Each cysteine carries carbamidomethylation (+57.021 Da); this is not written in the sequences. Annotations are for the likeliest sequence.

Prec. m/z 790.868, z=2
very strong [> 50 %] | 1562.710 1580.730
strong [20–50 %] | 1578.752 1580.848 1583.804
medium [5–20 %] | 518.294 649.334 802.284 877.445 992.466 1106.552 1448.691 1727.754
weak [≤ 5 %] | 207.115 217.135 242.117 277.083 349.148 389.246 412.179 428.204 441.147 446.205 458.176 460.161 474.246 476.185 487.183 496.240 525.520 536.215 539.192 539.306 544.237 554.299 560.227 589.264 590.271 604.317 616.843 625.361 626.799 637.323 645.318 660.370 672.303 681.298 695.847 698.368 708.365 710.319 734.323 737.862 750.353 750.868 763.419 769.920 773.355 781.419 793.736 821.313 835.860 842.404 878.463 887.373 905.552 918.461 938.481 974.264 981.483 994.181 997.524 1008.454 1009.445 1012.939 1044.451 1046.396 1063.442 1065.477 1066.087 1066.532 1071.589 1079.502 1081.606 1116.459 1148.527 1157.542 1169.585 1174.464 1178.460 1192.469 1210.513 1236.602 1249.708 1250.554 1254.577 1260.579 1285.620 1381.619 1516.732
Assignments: 389.246: y(2) +K(+86.04)R; 518.294: y(3) +E; 649.334: y(4) +M; 877.445: y(6) +DL; 992.466: y(7) +D; 626.799: y(9)^2+ +M(+15.99)L; 1381.619: y(10) +E; 476.185: b(4); 589.264: b(5) +L; 1063.442: b(9); 1192.469: b(10) +E; 412.179: b(4)-64; 458.176: b(4)-18; 802.284: b(7)-17; 1046.396: b(9)-17; 1174.464: b(10)-18; 1580.730: p
Interpretation: QAEM(+15.99)LDDLMEK(+86.04)R (0.40)

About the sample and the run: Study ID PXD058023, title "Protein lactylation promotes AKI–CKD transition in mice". The material is from Mus musculus. Sample details: material: kidney. Cleaved with trypsin. Source instrument: timsTOF Pro. Processing: isotope clusters collapsed and converted to charge 1; other peaks left as measured.